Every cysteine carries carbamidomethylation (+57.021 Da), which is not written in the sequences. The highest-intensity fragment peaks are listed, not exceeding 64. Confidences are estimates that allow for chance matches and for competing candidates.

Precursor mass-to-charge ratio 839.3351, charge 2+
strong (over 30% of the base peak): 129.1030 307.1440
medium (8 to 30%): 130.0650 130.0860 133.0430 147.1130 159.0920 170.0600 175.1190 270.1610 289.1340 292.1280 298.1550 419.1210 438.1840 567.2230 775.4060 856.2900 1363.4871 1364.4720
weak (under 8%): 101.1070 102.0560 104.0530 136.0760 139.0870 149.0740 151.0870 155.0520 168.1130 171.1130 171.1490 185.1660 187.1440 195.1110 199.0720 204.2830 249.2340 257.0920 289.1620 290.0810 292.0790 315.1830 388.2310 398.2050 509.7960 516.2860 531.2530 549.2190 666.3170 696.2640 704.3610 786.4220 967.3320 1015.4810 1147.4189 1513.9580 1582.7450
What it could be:
1. KWSEYQCEEMCK | 99%
Modified residues: only the fixed ones; Formula: C70H104N18O24S3; Monoisotopic mass: 1676.6633 Da; Explained intensity: 69%; Bonds covered: 8 of 11; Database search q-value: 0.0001; From protein: Ferrochelatase (NCU08291, Q7SA94); Organism: Neurospora crassa; Stretches of unproven order: K1-W2, S3-E4, Y5-Q6
Identified fragments: 101.11 = a1; 102.06 = imm. E; 104.05 = imm. M; 129.10 = y1-H2O; 130.09 = y1-NH3; 133.04 = imm. C(cam); 136.08 = imm. Y; 147.11 = y1; 159.09 = imm. W; 289.13 = y2-H2O; 290.08 = internal CE; 292.08 = internal MC; 292.13 = internal YQ; 298.16 = b2-NH3; 307.14 = y2; 315.18 = b2; 419.12 = internal CEE; 438.18 = y3; 531.25 = b4; 549.22 = y4-H2O; 567.22 = y4; 696.26 = y5; 856.29 = y6; 967.33 = y7-NH3; 1147.42 = y8; 1363.49 = y10

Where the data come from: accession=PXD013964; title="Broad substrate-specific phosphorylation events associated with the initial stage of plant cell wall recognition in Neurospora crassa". Sample organism: Neurospora crassa. The sample: strain: FGSC 2489; genotype: wild type; medium: Vogel's salts, pre-grown on 2% sucrose; treatment: D-galacturonic acid + L-rhamnose; dose: 1 mM each; time: 2 minute. The proteins were cleaved with trypsin. Measurements were performed with Q Exactive as the instrument.